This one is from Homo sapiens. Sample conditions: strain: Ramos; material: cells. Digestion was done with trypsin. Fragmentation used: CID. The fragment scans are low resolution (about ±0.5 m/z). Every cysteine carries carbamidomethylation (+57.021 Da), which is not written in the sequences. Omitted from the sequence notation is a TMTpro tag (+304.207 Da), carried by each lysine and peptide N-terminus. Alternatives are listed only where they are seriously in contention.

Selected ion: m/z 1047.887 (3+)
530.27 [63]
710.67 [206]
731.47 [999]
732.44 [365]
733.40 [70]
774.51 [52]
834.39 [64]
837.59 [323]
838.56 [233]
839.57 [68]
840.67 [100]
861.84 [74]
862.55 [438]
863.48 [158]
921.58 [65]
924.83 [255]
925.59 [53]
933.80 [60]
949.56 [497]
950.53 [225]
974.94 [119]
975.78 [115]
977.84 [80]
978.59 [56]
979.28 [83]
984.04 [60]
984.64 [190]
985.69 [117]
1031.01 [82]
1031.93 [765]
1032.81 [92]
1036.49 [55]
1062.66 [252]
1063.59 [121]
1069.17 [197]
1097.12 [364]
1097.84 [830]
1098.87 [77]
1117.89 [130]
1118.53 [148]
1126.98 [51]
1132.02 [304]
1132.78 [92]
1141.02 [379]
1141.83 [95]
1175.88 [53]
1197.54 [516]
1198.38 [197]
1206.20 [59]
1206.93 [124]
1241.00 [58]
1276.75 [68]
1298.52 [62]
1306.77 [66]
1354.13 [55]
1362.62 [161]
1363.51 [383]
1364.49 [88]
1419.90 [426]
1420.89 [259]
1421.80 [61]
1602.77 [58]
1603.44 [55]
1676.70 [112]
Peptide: LSTESVQEQLPYSVTLISMPATTEGR (0.90)
Calculated mass: 3140.6236 Da | Matched intensity: 60% | Bonds covered: 11 of 25 | Protein: LIM domain kinase 2 (LIMK2, P53671) | Species: Homo sapiens | Precursor neutral mass: 3140.639 Da | Order taken from the database: S2-V6, Q7-Q9, P11-Y12, S13-V14, P20-R26
Interpreted peaks: y7 at 731.47, b16-H2O^2+ at 1031.93, b19-H2O^2+ at 1197.54, y9 at 949.56, y8 at 862.55, b10 at 1419.90, b18^2+ at 1141.02, y7 isotope at 732.44, b17^2+ at 1097.12, b18-H2O^2+ at 1132.02, b10 isotope at 1420.89, b14-H2O^2+ at 924.83, y10 at 1062.66, y9 isotope at 950.53, b10^2+ at 710.67, y25^2+ at 1362.62, y8 isotope at 863.48, y10 isotope at 1063.59, b12^2+ at 840.67, y12 at 1276.75, b9 at 1306.77, b6 at 921.58, b14^2+ at 933.80, b15^2+ at 984.04, b19^2+ at 1206.20, y11 at 1175.88